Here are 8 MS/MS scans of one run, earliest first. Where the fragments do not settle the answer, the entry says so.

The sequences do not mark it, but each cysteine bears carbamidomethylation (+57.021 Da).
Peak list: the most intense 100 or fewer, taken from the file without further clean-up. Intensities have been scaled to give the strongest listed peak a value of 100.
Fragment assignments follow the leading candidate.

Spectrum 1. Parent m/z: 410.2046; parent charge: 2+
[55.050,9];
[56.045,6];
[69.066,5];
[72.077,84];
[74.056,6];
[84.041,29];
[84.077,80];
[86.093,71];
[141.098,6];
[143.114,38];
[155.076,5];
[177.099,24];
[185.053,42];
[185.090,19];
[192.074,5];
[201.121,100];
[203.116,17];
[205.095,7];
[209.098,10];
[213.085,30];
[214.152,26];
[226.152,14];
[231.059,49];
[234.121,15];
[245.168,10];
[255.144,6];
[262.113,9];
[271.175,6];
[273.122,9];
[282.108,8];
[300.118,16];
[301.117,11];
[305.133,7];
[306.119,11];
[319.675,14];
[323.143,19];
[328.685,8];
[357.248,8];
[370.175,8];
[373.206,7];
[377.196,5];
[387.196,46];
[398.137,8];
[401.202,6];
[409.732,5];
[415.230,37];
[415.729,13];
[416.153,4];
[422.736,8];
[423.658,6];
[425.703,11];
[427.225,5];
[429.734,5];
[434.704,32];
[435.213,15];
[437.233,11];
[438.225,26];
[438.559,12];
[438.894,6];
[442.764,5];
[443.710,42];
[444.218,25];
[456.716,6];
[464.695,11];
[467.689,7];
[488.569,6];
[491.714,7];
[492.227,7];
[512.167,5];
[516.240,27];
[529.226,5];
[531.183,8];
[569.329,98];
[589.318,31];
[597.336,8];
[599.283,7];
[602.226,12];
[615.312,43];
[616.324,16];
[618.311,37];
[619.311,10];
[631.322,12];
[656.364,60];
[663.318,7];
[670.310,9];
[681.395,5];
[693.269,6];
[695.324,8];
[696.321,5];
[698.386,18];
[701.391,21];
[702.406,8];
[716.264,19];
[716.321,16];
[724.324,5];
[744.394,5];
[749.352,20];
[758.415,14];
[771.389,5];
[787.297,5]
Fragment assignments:
m/z 177.099: a2
m/z 205.095: b2
m/z 273.122: y2-NH3
m/z 370.175: y3-NH3
m/z 387.196: y3
m/z 401.202: precursor-H2O(2+)
m/z 516.240: y4
m/z 615.312: y5
Best match: GFVEPDR (prob. 0.90)

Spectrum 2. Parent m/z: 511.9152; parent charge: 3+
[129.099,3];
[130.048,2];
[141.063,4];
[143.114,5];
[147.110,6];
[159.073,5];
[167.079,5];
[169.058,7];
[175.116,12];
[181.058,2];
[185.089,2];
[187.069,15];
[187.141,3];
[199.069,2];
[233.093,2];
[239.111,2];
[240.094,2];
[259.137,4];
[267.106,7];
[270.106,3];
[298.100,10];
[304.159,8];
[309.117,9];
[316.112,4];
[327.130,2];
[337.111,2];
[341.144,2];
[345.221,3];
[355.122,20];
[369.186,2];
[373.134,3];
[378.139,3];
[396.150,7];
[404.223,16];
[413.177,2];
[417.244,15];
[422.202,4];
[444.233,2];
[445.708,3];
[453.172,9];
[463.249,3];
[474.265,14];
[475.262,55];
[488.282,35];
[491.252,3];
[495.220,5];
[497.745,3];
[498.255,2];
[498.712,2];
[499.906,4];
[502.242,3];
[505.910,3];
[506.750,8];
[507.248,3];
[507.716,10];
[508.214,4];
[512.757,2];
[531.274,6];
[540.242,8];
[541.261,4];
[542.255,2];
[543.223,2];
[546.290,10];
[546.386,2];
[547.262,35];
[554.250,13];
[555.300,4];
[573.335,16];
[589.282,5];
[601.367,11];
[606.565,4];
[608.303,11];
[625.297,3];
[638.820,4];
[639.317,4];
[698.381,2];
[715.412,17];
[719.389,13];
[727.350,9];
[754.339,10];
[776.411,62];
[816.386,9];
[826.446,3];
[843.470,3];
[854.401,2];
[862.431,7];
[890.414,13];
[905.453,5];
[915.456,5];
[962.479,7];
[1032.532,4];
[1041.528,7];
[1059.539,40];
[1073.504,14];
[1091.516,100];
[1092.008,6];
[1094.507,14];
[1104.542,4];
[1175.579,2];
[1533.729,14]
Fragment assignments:
m/z 175.116: y1
m/z 240.094: b2-H2O
m/z 341.144: b3-H2O
m/z 445.708: y8(2+)
m/z 502.242: y9(2+)
m/z 505.910: precursor-H2O(3+)
m/z 555.300: y5
m/z 638.820: y12(2+)
m/z 639.317: y12(2+) iso1
m/z 727.350: y7
m/z 890.414: y8
m/z 1104.542: y10
m/z 1175.579: y11
m/z 1533.729: precursor
Best match: EQTATIYGDGSHVR (prob. 0.90)

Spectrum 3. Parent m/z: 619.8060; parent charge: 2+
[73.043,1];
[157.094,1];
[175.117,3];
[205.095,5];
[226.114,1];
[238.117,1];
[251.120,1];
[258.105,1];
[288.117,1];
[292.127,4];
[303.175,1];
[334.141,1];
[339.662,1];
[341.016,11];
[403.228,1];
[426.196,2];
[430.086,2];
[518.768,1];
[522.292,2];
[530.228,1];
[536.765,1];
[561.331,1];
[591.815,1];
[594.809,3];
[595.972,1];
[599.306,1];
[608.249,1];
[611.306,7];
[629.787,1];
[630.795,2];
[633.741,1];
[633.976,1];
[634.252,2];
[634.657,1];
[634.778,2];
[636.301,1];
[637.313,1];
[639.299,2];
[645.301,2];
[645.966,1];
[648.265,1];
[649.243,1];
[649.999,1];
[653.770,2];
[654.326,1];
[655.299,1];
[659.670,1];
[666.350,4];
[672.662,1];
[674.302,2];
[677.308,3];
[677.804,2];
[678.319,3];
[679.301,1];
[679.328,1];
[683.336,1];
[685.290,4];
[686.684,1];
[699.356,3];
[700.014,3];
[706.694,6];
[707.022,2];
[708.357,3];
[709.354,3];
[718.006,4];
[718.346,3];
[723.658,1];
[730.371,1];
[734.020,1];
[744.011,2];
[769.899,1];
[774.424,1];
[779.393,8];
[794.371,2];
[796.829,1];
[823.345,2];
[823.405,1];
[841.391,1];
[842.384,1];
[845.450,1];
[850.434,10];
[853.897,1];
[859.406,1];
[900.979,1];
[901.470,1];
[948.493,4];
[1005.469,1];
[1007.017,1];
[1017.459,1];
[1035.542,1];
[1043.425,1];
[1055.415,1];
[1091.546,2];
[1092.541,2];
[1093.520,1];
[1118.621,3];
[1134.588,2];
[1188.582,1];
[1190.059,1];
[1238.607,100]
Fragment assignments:
m/z 205.095: b2
m/z 292.127: b3
m/z 522.292: y4
m/z 637.313: y5
m/z 708.357: y6
m/z 779.393: y7
m/z 850.434: y8
m/z 1091.546: y11
m/z 1092.541: y11 iso1
m/z 1238.607: precursor
Best match: FGSPAAADFIDK (prob. 0.90)

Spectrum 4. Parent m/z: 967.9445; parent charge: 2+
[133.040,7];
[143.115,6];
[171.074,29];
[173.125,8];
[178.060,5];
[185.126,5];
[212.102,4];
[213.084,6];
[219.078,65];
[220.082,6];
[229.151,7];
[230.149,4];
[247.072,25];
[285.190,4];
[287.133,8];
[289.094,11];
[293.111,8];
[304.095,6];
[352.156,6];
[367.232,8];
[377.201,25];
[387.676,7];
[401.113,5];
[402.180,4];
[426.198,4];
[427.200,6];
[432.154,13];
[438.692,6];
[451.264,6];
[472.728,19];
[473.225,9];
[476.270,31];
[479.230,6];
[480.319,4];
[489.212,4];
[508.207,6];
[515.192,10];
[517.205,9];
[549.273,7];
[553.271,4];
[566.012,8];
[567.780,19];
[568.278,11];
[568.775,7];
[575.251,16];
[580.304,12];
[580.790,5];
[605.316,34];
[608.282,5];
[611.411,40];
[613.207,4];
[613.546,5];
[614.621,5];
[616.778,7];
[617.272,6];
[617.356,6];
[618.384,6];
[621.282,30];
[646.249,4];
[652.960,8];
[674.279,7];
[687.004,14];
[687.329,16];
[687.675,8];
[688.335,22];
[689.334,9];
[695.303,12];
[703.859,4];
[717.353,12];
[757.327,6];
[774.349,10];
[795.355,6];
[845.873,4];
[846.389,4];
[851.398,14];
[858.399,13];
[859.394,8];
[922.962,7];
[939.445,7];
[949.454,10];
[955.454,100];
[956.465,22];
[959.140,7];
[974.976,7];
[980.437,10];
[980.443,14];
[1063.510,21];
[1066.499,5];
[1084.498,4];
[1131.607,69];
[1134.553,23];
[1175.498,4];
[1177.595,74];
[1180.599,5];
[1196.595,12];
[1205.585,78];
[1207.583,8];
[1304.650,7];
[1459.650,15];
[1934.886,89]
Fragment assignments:
m/z 230.149: a2
m/z 426.198: b7(2+)
m/z 451.264: y3
m/z 575.251: b5
m/z 580.304: y4
m/z 688.335: b6
m/z 689.334: b6 iso1
m/z 851.398: b7
m/z 858.399: y6
m/z 955.454: y7
m/z 956.465: y7 iso1
m/z 980.437: b8
m/z 1066.499: y8-H2O
m/z 1084.498: y8
m/z 1175.498: b10-NH3
m/z 1934.886: precursor
Best match: KEDAMLYEPDYELYR (prob. 0.99)

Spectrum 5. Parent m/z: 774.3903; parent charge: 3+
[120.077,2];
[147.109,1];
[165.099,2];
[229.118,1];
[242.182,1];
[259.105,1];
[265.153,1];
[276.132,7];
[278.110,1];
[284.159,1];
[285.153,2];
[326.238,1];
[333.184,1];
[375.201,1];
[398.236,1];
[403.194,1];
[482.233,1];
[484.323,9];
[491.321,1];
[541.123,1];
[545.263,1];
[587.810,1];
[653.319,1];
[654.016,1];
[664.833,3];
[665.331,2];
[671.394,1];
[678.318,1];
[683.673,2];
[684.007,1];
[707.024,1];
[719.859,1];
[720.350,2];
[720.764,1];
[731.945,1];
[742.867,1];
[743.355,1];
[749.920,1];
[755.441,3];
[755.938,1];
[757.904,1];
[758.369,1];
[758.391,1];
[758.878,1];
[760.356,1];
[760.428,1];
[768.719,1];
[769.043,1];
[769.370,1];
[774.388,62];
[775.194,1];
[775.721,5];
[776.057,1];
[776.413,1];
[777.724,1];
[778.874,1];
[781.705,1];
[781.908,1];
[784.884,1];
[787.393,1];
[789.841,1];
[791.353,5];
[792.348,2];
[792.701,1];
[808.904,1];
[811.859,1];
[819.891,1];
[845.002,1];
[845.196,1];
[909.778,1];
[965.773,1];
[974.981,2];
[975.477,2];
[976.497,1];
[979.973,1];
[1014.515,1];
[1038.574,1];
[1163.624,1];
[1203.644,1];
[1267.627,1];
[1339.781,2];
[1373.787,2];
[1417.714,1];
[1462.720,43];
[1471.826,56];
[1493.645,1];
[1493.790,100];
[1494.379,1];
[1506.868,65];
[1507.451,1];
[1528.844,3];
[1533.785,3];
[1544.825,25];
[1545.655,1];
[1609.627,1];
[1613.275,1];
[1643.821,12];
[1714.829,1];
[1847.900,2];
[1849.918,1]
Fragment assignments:
m/z 259.105: b2-NH3
m/z 276.132: b2
m/z 333.184: y3
m/z 545.263: y5
m/z 678.318: b6
m/z 768.719: precursor-NH3(3+)
m/z 974.981: y18(2+)
m/z 975.477: y18(2+) iso1
m/z 976.497: y8
m/z 1014.515: y19-H2O(2+)
m/z 1417.714: y13
m/z 1643.821: y15
m/z 1847.900: y17
Best match: FQPTGFPEIGAAEFQRPDGTR (prob. 0.90)

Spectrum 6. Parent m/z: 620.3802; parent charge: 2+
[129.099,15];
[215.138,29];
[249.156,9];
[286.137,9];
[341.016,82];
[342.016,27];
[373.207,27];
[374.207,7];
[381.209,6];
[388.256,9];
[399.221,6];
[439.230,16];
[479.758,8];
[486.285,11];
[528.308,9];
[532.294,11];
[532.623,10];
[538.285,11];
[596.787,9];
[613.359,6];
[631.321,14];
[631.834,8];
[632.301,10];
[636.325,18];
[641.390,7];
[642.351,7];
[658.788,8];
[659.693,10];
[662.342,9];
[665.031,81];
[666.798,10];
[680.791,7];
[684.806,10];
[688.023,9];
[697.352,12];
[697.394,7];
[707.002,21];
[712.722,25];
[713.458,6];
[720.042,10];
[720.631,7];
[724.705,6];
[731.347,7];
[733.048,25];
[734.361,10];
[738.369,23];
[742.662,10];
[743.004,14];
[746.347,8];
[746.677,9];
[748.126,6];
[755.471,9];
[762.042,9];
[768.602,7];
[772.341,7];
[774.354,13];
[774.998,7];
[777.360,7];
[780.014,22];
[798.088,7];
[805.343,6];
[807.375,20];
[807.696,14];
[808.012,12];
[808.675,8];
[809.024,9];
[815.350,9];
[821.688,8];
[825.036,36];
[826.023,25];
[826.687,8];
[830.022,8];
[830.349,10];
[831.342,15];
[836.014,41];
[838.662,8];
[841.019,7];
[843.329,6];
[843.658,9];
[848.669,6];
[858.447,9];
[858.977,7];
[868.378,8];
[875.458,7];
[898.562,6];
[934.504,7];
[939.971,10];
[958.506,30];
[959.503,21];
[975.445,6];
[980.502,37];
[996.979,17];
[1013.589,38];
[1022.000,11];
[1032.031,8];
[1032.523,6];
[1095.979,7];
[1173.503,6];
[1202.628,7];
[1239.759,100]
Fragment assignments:
m/z 373.207: y3
m/z 374.207: y3 iso1
m/z 486.285: y4
m/z 528.308: b5
m/z 641.390: b6
m/z 898.562: y8
m/z 1013.589: y9
m/z 1239.759: precursor
Best match: LLDSVILLPEK (prob. 0.90)

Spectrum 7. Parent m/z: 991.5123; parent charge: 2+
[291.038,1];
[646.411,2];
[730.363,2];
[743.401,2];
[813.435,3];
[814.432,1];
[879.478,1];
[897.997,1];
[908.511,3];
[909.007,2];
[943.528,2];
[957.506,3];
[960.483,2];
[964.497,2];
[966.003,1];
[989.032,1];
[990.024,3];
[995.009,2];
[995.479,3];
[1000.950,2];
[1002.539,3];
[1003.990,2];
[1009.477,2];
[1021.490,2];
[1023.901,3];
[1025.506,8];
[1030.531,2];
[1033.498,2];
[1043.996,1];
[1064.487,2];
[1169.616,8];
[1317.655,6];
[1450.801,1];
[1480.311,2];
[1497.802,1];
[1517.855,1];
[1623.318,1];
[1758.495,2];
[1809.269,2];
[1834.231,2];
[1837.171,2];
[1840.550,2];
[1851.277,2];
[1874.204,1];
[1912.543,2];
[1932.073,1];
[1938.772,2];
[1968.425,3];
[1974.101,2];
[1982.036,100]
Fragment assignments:
m/z 743.401: y7
m/z 813.435: b8
m/z 814.432: b8 iso1
m/z 943.528: y9
m/z 1021.490: b10-H2O
m/z 1169.616: y11
m/z 1497.802: y15
m/z 1982.036: precursor
Best match: NAWLSAGLPETVPGVTVDR (prob. 0.60)

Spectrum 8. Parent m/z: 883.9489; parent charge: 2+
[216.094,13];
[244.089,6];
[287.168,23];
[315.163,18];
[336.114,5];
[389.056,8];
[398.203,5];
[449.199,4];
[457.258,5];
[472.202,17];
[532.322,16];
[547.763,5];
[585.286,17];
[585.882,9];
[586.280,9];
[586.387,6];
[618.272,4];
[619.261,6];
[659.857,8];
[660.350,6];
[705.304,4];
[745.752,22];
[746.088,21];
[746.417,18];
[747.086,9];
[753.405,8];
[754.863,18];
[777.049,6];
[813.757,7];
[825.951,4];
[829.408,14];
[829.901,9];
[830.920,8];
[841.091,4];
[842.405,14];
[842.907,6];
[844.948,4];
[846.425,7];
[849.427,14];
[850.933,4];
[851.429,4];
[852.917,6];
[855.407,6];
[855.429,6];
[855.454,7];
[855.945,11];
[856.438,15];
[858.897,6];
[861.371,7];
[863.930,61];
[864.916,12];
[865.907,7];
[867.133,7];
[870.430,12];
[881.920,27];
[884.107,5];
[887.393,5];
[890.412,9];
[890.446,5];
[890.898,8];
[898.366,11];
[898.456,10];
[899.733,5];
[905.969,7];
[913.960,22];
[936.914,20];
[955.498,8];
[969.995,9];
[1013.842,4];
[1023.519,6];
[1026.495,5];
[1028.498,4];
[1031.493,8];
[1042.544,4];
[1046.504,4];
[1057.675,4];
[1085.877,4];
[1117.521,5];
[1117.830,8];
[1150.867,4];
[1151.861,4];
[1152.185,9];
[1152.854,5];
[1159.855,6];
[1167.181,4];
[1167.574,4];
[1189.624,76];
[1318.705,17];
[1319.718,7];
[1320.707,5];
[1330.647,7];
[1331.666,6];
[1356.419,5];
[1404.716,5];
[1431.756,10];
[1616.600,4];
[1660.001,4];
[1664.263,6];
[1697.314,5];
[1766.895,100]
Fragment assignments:
m/z 336.114: b3
m/z 449.199: b4
m/z 659.857: y12(2+)
m/z 846.425: y15-H2O(2+)
m/z 855.429: y15(2+)
m/z 1023.519: y9
m/z 1318.705: y12
m/z 1319.718: y12 iso1
m/z 1431.756: y13
Best match: GYDIPVVGNIFSTQEK (prob. 0.90)

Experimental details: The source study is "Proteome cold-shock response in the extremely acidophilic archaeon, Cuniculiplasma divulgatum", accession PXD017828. Sample source (organism): Cuniculiplasma divulgatum. Sample details: strain: S5 (JCM 30642T); material: cells; medium: modified DSMZ medium 88. The proteins were cleaved with trypsin.